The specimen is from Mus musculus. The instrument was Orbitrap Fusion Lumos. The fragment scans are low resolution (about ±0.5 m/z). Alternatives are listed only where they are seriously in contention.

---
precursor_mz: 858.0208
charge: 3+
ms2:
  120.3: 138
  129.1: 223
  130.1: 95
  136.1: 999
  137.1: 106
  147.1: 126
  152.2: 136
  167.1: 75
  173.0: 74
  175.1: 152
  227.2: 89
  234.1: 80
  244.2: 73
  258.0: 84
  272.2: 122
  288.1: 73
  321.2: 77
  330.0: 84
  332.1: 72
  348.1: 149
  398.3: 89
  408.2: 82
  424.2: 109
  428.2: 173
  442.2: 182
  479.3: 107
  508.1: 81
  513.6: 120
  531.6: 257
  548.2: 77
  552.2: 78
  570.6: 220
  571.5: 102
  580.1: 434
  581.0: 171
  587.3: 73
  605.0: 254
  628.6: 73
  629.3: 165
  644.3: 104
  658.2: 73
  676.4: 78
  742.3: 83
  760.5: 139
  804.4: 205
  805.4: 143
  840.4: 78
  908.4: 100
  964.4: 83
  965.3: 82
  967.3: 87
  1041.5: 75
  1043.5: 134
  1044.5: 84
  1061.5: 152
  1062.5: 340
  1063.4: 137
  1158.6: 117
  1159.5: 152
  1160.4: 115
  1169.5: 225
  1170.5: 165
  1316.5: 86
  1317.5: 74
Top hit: KPGDGDSFYSDFPPGGSTNS[Phospho]ASSSK 80%; KPGDGDSFYSDFPPGGST[Phospho]NSASSSK 5%; KPGDGDSFYSDFPPGGS[Phospho]TNSASSSK 5%
Protein: Disintegrin and metalloproteinase domain-containing protein 22 (Adam22, Q9R1V6); Protein positions: 775-799; Organism: Mus musculus; Measured neutral mass: 2571.041 Da
Matched peaks, taking the likeliest candidate:
120.3	F immonium
129.1	y1-H2O
136.1	Y immonium
147.1	y1
234.1	y2
321.2	y3
332.1	y7-H3PO4++
398.3	b4
408.2	y4
479.3	y5
531.6	y12-H3PO4++ or y11++
548.2	y6-H3PO4
552.2	b6-H2O
580.1	y12++ or y13-H3PO4++
742.3	y7-H2O
760.5	y7
804.4	b8
967.3	b9
1061.5	y12-H3PO4
1062.5	y11
1063.4	y11 M+1
1158.6	y13-H3PO4
1159.5	y12
1160.4	y12 M+1
1169.5	b11
1170.5	b11 M+1
1316.5	b12
1317.5	b12 M+1